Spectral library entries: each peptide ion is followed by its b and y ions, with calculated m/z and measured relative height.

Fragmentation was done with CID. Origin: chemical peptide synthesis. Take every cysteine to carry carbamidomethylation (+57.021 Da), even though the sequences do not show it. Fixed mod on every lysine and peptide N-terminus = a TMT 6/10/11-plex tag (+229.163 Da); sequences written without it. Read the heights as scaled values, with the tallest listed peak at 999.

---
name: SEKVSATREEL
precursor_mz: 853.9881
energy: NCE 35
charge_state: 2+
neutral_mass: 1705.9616
peak_list:
  317.202: 50  # b1
  446.245: 130  # b2
  495.305: 60  # b5++
  530.824: 70  # b6++
  546.288: 50  # y4
  581.348: 90  # b7++
  631.369: 460  # y9++
  647.336: 80  # y5
  659.398: 320  # b8++
  695.891: 90  # y10++
  718.373: 130  # y6
  723.919: 370  # b9++
  788.441: 999  # b10++
  803.503: 220  # b3
  805.405: 270  # y7
  902.571: 180  # b4
  904.473: 160  # y8
  989.603: 90  # b5
  1060.640: 90  # b6
  1161.688: 60  # b7
  1261.731: 190  # y9
  1390.774: 60  # y10

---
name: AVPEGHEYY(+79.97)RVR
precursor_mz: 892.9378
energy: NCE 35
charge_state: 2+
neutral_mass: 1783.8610
peak_list:
  274.187: 20  # y2
  301.207: 370  # b1
  400.276: 999  # b2
  430.288: 10  # y3
  497.328: 20  # b3
  551.745: 10  # y7++
  556.782: 20  # b8++
  580.256: 100  # y8++
  626.371: 500  # b4
  644.777: 200  # y9++
  673.318: 100  # y4
  678.297: 20  # b9++
  683.393: 90  # b5
  693.304: 500  # y10++
  742.838: 370  # y11++
  756.348: 130  # b10++
  805.882: 200  # b11++
  820.451: 180  # b6
  836.381: 390  # y5
  949.494: 280  # b7
  965.424: 60  # y6
  1102.483: 70  # y7
  1112.557: 60  # b8
  1159.504: 440  # y8
  1288.547: 390  # y9
  1355.587: 10  # b9
  1385.600: 759  # y10
  1484.668: 70  # y11
  1511.688: 30  # b10
  1610.757: 100  # b11

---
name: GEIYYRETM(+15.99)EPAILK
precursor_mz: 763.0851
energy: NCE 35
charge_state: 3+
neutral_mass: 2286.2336
peak_list:
  376.276: 400  # y1
  489.360: 400  # y2
  602.444: 200  # y3
  694.840: 200  # b9++
  770.534: 999  # y5
  899.576: 200  # y6
  936.511: 200  # y13++
  956.490: 200  # b14++

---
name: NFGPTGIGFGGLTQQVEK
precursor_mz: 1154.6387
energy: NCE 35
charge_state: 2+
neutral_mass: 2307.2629
peak_list:
  344.213: 80  # b1
  376.276: 200  # y1
  491.282: 190  # b2
  505.318: 210  # y2
  548.303: 220  # b3
  604.387: 180  # y3
  645.356: 30  # b4
  732.445: 160  # y4
  746.403: 160  # b5
  753.430: 10  # y12++
  781.941: 20  # y13++
  803.425: 410  # b6
  860.504: 120  # y5
  880.991: 60  # y15++
  909.502: 40  # y16++
  916.509: 559  # b7
  961.552: 270  # y6
  973.530: 240  # b8
  983.036: 90  # y17++
  1074.636: 90  # y7
  1120.599: 300  # b9
  1131.657: 210  # y8
  1177.620: 90  # b10
  1188.679: 430  # y9
  1234.642: 90  # b11
  1335.747: 180  # y10
  1347.726: 170  # b12
  1392.768: 999  # y11
  1448.774: 120  # b13
  1505.853: 130  # y12
  1562.874: 240  # y13
  1576.832: 100  # b14
  1663.922: 30  # y14
  1704.891: 120  # b15
  1760.974: 210  # y15
  1803.959: 130  # b16
  1817.996: 280  # y16
  1933.002: 220  # b17
  1965.064: 110  # y17

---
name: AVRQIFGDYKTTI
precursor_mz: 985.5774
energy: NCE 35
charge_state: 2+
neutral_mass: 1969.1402
peak_list:
  301.207: 30  # b1
  400.276: 30  # b2
  485.276: 20  # y6++
  556.377: 80  # b3
  558.822: 10  # b8++
  587.321: 10  # y8++
  640.353: 10  # b9++
  684.435: 40  # b4
  691.455: 50  # y4
  785.943: 200  # y11++
  797.519: 150  # b5
  818.982: 150  # b10++
  835.477: 50  # y12++
  854.518: 999  # y5
  869.506: 110  # b11++
  920.030: 220  # b12++
  944.588: 70  # b6
  969.545: 30  # y6
  1001.609: 20  # b7
  1026.567: 70  # y7
  1116.636: 889  # b8
  1173.635: 60  # y8
  1279.700: 40  # b9
  1286.719: 20  # y9
  1414.778: 40  # y10
  1570.879: 10  # y11

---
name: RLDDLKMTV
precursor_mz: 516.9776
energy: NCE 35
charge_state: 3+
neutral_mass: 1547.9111
peak_list:
  193.639: 47  # b1++
  219.134: 47  # y2
  307.695: 999  # b3++
  365.208: 796  # b4++
  386.271: 31  # b1
  421.750: 62  # b5++
  468.275: 62  # y6++
  499.355: 125  # b2
  600.379: 140  # b6++
  614.382: 31  # b3
  665.899: 140  # b7++
  707.432: 125  # y4
  716.423: 16  # b8++
  729.409: 47  # b4
  820.516: 281  # y5
  935.543: 187  # y6

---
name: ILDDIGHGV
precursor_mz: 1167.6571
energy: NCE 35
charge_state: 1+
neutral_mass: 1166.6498
peak_list:
  343.254: 20  # b1
  456.338: 50  # b2
  482.272: 20  # y5
  571.365: 370  # b3
  597.299: 40  # y6
  686.392: 999  # b4
  712.326: 40  # y7
  799.476: 390  # b5
  825.410: 130  # y8
  856.498: 440  # b6
  993.557: 609  # b7
  1050.578: 300  # b8

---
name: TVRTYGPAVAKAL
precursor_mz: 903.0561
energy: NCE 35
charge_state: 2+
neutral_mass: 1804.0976
peak_list:
  331.218: 40  # b1
  430.286: 70  # b2
  502.790: 10  # b7++
  538.309: 60  # b8++
  559.842: 10  # y9++
  560.397: 90  # y3
  586.387: 110  # b3
  587.843: 30  # b9++
  623.361: 30  # b10++
  631.434: 230  # y4
  687.435: 30  # b4
  688.417: 30  # y11++
  730.502: 160  # y5
  737.951: 70  # y12++
  801.540: 869  # y6
  837.509: 999  # b12++
  850.498: 70  # b5
  955.614: 140  # y8
  1004.573: 10  # b7
  1075.610: 50  # b8
  1118.677: 100  # y9
  1174.678: 150  # b9
  1219.725: 120  # y10
  1245.715: 140  # b10
  1375.826: 20  # y11